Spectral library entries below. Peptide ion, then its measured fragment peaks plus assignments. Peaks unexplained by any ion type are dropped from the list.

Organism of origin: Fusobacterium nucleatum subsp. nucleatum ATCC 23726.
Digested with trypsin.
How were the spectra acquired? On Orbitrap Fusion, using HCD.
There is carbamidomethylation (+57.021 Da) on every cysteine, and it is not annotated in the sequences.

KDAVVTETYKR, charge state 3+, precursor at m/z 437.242
  136.076(56.2) Y immonium
  143.118(17.8) internal-AV-CO
  159.076(21.1) internal-DA-CO
  171.113(18.1) internal-AV
  175.119(94.4) y1
  187.071(34.1) internal-DA
  216.135(15.1) a2
  226.119(12.4) b2-H2O
  227.103(9.6) b2-NH3
  231.098(10.7) internal-TE
  244.129(9.3) b2
  286.140(33.1) internal-DAV
  286.188(16.0) y2-NH3
  297.156(32.7) b3-H2O
  303.214(32.6) y2
  397.209(19.2) b4-NH3
  399.212(13.1) y6²⁺
  414.236(33.3) b4
  449.251(12.0) y3-NH3
  466.278(32.7) y3
  513.305(18.9) b5
  567.326(67.5) y4
  678.359(16.4) y5-H2O
  696.369(54.3) y5
  779.406(10.5) y6-H2O
  797.417(100.0) y6
  878.470(8.9) y7-H2O
  896.485(51.1) y7
  995.552(9.1) y8
Posterior probability: 99%

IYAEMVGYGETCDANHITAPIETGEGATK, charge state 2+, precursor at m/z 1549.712
  201.087(11.5) internal-AE
  207.113(5.2) internal-YA-CO
  230.150(6.0) y2-H2O
  235.108(11.0) internal-YA
  244.093(5.3) internal-GEG
  248.161(18.0) y2
  249.160(23.2) a2
  261.091(7.3) internal-EM
  277.155(34.3) b2
  319.198(6.9) y3
  332.128(18.3) internal-AEM
  340.187(7.7) internal-PIE
  348.192(26.5) b3
  364.151(27.9) internal-YAE
  376.220(41.8) y4
  431.197(8.0) internal-AEMV
  441.235(5.1) internal-PIET
  449.240(8.7) a4
  477.235(30.2) b4
  495.192(23.1) internal-YAEM
  505.263(11.9) y5
  544.277(7.7) y6-H2O
  562.284(34.8) y6
  580.282(6.8) a5
  608.276(14.1) b5
  627.302(7.4) internal-PIETGE
  645.322(5.2) y7-H2O
  663.332(47.6) y7
  764.368(5.6) b7
  774.365(7.7) y8-H2O
  792.376(30.0) y8
  905.457(6.4) y9
  984.501(11.8) y10-H2O
  1002.512(100.0) y10
  1055.540(5.1) y11-H2O
  1073.550(31.5) y11
  1156.587(6.3) y12-H2O
  1174.598(42.0) y12
  1196.540(7.0) y23²⁺
  1287.682(16.5) y13
  1424.741(10.7) y14
  1609.829(5.9) y16
Posterior probability: 99%